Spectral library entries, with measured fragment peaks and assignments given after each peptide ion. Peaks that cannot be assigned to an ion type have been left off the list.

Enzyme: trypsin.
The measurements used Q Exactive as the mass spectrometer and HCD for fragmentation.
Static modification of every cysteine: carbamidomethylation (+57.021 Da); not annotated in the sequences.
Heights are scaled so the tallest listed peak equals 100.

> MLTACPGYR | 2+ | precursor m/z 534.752
    74.061; 5 (imm(T))
    86.097; 26 (imm(L/I))
    104.053; 40 (imm(M))
    133.043; 15 (imm(C(cam)))
    136.076; 4 (imm(Y))
    145.097; 6 (internal TA-28)
    155.081; 2 (internal PG)
    158.092; 2 (y1-17)
    173.092; 5 (internal TA)
    175.119; 9 (y1)
    187.145; 3 (internal LT-28)
    197.129; 3 (internal LT-18)
    215.139; 5 (internal LT)
    217.137; 100 (a2)
    232.075; 2 (internal AC)
    245.132; 21 (b2)
    246.632; 2 (y4^2)
    315.114; 2 (internal CPG)
    318.143; 2 (internal PGY)
    326.647; 5 (y5^2)
    328.169; 6 (b3-18)
    333.120; 3 (internal TAC)
    346.180; 6 (b3)
    395.205; 2 (y3)
    399.206; 2 (b4-18)
    403.682; 1 (y7-18^2)
    460.225; 2 (y8-18^2)
    475.230; 11 (y4-17)
    492.256; 42 (y4)
    635.263; 3 (y5-17)
    652.287; 23 (y5)
    723.324; 26 (y6)
    806.360; 2 (y7-18)
    824.372; 58 (y7)
    919.440; 2 (y8-18)
    937.452; 7 (y8)
Posterior probability: 0.99

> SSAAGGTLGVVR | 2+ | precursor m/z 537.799
    86.097; 16 (imm(L/I))
    101.072; 10 (internal AG-28)
    115.087; 14 (internal AA-28)
    129.066; 9 (internal AG)
    131.081; 4 (internal SA-28)
    141.067; 3 (internal SA-18)
    143.082; 18 (internal AA)
    147.076; 24 (a2)
    157.061; 40 (b2-18)
    159.076; 8 (internal SA)
    175.071; 23 (b2)
    175.119; 21 (y1)
    186.089; 3 (internal AGG)
    200.103; 9 (internal AAG)
    228.098; 98 (b3-18)
    246.109; 50 (b3)
    274.188; 5 (y2)
    289.149; 4 (a4)
    299.136; 7 (b4-18)
    317.147; 10 (b4)
    356.157; 4 (b5-18)
    406.243; 3 (y9-18^2)
    430.276; 28 (y4)
    485.277; 3 (y11-18^2)
    543.359; 16 (y5)
    644.408; 12 (y6)
    701.435; 28 (y7)
    740.440; 9 (y8-18)
    758.452; 100 (y8)
    829.489; 58 (y9)
    900.524; 13 (y10)
Posterior probability: 0.99